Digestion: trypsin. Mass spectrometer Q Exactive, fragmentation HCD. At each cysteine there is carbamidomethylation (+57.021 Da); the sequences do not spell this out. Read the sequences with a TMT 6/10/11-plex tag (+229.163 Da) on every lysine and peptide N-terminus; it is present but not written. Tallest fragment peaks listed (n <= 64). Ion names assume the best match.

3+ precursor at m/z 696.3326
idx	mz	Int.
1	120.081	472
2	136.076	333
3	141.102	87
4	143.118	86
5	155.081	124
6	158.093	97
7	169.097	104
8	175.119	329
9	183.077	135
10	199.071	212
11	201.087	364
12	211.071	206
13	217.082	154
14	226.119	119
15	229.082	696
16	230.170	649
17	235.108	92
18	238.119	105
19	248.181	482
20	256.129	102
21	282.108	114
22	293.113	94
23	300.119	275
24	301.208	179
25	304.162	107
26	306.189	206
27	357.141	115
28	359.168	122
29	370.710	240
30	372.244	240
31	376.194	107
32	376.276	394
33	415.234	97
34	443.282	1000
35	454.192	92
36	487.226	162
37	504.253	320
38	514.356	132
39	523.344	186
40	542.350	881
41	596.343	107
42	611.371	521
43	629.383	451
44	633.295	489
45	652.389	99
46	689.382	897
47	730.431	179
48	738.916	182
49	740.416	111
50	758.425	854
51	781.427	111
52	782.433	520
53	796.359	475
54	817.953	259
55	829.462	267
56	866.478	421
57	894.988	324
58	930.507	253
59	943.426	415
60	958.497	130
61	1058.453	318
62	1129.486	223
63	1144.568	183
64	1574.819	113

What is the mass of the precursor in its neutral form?
Subtract 1.00728 from the m/z and multiply the result by 3: 2085.976 Da.

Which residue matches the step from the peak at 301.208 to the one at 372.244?
The gap comes to 71.036. The residue that fits is alanine (A), residue mass 71.037.

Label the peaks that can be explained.
y1 +R = 175.119, y3 +NS = 376.194, y4 +Q = 504.253, y5 +E = 633.295, y6 +Y = 796.359, y7 +F = 943.426, y8 +D = 1058.453, y9 +A = 1129.486, b1 +A = 301.208, b2 +A = 372.244, b3 +A = 443.282, b4 +V = 542.350, b5 +S = 629.383, b6 +E = 758.425, b7 +A = 829.462, b8 +E = 958.497, b10 +AD = 1144.568, y1-NH3 = 158.093, y3-NH3 = 359.168, y4-NH3 = 487.226, b5-H2O = 611.371, b6-H2O = 740.416, a4 = 514.356, a6 = 730.431, a8 = 930.507, EA-H2O internal = 183.077, SE-H2O internal = 199.071, EA internal = 201.087, SE internal = 217.082, YE internal = 293.113, imm(F) = 120.081, imm(Y) = 136.076, tag ion = 230.170

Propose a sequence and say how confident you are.
AAAVSEAEADFYEQNSR (0.99)

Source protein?
Alpha-N-acetylglucosaminidase (NAGLU, P54802), residues 627 to 643.

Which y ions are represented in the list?
y1, y3, y4, y5, y6, y7, y8 and y9.